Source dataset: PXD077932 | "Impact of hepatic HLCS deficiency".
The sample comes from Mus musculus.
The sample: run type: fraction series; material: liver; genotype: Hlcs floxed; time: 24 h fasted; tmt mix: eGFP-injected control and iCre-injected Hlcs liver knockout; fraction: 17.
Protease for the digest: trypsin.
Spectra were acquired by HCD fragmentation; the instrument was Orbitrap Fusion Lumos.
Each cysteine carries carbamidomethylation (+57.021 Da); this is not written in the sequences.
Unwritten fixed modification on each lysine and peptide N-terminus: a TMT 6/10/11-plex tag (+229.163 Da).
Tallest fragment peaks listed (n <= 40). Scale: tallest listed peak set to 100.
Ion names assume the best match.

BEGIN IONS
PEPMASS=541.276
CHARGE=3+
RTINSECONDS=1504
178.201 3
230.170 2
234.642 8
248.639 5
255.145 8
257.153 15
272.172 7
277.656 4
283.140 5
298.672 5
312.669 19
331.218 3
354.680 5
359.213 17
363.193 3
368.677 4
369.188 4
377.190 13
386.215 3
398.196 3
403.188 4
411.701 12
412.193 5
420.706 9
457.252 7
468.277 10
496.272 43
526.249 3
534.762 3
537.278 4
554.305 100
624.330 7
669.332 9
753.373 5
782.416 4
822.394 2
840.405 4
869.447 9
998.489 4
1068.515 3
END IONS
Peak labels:
y2 +PR 272.17
y3 +N 386.22
y4 +A 457.25
y5 +P 554.31
y5^2 277.66
y6 +D 669.33
y7 +L 782.42
y8 +S 869.45
y9 +E 998.49
b1 +E 359.21
b2 +H 496.27
b2^2 248.64
b3 +Q 624.33
b3^2 312.67
b4 +E 753.37
b4^2 377.19
b5 +S 840.41
b5^2 420.71
b7 +LD 1068.52
b7^2 534.76
y2-NH3 255.15
y3-NH3 369.19
y5-NH3 537.28
b4-NH3^2 368.68
b5-H2O 822.39
b5-H2O^2 411.70
b5-NH3^2 412.19
b7-NH3^2 526.25
a1 331.22
a2 468.28
internal PAN 283.14
tag ion 230.17
Call: EHQESLDPANPR [firm, 99%]
Formula: C65[13C]4H109N20[15N]O24; Theoretical neutral mass: 1620.8059 Da; Organism: Mus musculus; Observed mass: 1620.806 Da; Residues whose order the peaks leave open: P11-R12